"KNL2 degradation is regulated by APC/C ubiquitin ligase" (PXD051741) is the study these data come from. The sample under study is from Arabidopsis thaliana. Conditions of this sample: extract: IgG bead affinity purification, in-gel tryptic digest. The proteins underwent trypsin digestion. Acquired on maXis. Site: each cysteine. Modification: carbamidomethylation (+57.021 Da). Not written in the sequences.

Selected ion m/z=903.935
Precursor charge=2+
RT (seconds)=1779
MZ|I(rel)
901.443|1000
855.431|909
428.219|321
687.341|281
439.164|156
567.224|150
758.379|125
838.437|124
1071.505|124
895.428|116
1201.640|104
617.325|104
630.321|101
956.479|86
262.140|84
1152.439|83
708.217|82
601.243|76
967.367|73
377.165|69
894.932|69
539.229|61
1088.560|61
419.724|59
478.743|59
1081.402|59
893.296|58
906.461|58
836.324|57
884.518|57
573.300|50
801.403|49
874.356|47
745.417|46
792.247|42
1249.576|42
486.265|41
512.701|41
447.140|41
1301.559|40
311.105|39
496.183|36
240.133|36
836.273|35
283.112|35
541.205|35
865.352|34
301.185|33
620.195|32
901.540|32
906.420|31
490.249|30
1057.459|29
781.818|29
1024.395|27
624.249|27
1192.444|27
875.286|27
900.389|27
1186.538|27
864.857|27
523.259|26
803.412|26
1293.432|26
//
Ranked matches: no reliable match
Neutral mass: 1805.855 Da